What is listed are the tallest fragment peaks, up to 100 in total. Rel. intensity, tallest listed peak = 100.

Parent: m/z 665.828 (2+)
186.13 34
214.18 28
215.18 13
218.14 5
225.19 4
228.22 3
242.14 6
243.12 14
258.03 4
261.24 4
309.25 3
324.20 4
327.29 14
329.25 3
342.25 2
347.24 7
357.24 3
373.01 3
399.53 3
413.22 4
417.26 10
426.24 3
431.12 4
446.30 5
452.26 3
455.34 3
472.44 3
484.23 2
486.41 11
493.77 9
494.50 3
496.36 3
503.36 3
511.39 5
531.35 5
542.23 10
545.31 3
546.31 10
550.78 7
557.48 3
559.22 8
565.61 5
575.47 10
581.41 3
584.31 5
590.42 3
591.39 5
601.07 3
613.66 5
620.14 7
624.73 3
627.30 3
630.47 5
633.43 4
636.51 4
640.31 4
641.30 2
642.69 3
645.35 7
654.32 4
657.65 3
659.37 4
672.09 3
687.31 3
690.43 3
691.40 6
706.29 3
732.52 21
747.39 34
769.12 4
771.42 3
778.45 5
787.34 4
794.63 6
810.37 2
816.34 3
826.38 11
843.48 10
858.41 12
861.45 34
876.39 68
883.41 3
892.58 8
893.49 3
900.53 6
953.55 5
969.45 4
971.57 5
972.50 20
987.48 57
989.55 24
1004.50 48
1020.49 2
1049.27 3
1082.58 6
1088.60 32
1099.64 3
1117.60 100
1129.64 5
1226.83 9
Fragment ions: y2 +AK 218.14, y3 +E 347.24, y4 +V 446.30, y5 +E 575.47, y6 +D 690.43, y7 +G 747.39, y8 +E 876.39, y9 +Q 1004.50, y10 +L 1117.60, y10++ 559.22, b2 +NV 214.18, b3 +L 327.29, b4 +Q 455.34, b5 +E 584.31, y3-H2O 329.25, y8-H2O 858.41, y9-NH3 987.48, y9-H2O++ 493.77, y10-H2O 1099.64, b3-H2O 309.25, a2 186.13
Suggested sequence: NVLQEGDEVEAK - high
Monoisotopic mass: 1329.6412 Da
Backbone bonds with an ion: 9 of 11
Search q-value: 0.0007

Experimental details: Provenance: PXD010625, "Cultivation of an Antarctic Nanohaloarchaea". Recorded for this sample: run type: fraction series; organism: Candidatus Nanohaloarchaeum antarcticus with Halorubrum lacusprofundi (enrichment co-culture); material: cells (whole cell protein extract); extract: SDS-PAGE gel slice, in-gel trypsin digest; fraction: gel slice 52-95 kDa. Digestion: trypsin. MS/MS acquired on Orbitrap Fusion Lumos. Low-resolution MS/MS; allow 0.5 m/z on fragment masses.